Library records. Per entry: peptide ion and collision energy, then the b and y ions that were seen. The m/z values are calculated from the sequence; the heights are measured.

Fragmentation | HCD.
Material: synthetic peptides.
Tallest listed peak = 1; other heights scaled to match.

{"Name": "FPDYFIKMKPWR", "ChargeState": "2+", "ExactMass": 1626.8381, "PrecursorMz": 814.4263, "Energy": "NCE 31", "mzs": [175.119, 245.128, 360.155, 361.198, 423.244, 458.251, 479.786, 523.219, 553.321, 586.346, 634.852, 670.287, 692.366, 717.386, 740.892, 783.371, 845.481, 911.466, 958.565, 1042.507, 1105.634, 1170.602, 1268.697, 1383.724, 1453.734, 1480.777], "intensities": [0.18, 0.11, 0.30, 0.03, 0.03, 0.48, 0.07, 0.36, 0.10, 0.30, 0.47, 0.18, 0.20, 0.52, 1.00, 0.11, 0.76, 0.07, 0.57, 0.10, 0.44, 0.09, 0.19, 0.33, 0.02, 0.06], "assignment": ["y1", "b2", "b3", "y2", "y6++", "y3", "y7++", "b4", "y8++", "y4", "y9++", "b5", "y10++", "y5", "y11++", "b6", "y6", "b7", "y7", "b8", "y8", "b9", "y9", "y10", "b11", "y11"]}

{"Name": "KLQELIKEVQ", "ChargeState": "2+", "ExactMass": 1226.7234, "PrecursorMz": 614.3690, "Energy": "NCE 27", "mzs": [147.076, 242.186, 246.145, 370.245, 375.187, 491.800, 493.779, 499.287, 503.282, 541.334, 550.322, 612.372, 616.366, 725.456, 729.451, 853.551, 858.493, 982.593, 986.552, 1081.662, 1099.636], "intensities": [0.35, 0.18, 0.15, 0.15, 0.05, 0.48, 0.03, 0.11, 0.23, 1.00, 0.01, 0.25, 0.12, 0.96, 0.07, 0.15, 0.08, 0.18, 0.15, 0.15, 0.09], "assignment": ["y1", "b2", "y2", "b3", "y3", "b8++", "y8++", "b4", "y4", "b9++", "y9++", "b5", "y5", "b6", "y6", "b7", "y7", "b8", "y8", "b9", "y9"]}

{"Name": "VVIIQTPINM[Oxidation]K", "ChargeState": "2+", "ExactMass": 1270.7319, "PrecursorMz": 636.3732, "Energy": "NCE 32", "mzs": [147.113, 199.144, 294.148, 309.668, 312.228, 408.191, 424.221, 425.312, 521.275, 537.305, 618.328, 719.376, 847.434, 960.518, 1073.602], "intensities": [0.07, 1.00, 0.09, 0.06, 0.52, 0.22, 0.01, 0.05, 0.04, 0.05, 0.81, 0.43, 0.20, 0.29, 0.19], "assignment": ["y1", "b2", "y2", "y5++", "b3", "y3", "y7++", "b4", "y4", "y9++", "y5", "y6", "y7", "y8", "y9"]}

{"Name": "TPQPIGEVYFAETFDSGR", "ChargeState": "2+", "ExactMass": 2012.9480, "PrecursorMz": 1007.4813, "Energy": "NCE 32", "mzs": [175.119, 199.108, 232.140, 319.172, 327.166, 424.219, 434.199, 537.303, 581.268, 594.325, 682.315, 723.367, 811.358, 822.436, 844.402, 882.395, 908.431, 956.957, 985.499, 1029.464, 1132.567, 1192.527, 1291.595, 1420.638, 1477.659, 1590.743, 1687.796, 1815.855], "intensities": [0.09, 0.20, 0.03, 0.74, 0.29, 0.12, 0.09, 0.12, 0.11, 0.04, 0.32, 0.08, 0.21, 0.07, 0.27, 0.41, 0.02, 0.06, 0.04, 0.53, 0.02, 0.86, 0.42, 0.14, 0.74, 0.19, 1.00, 0.06], "assignment": ["y1", "b2", "y2", "y3", "b3", "b4", "y4", "b5", "y5", "b6", "y6", "b7", "y7", "b8", "y15++", "y8", "y16++", "y17++", "b9", "y9", "b10", "y10", "y11", "y12", "y13", "y14", "y15", "y16"]}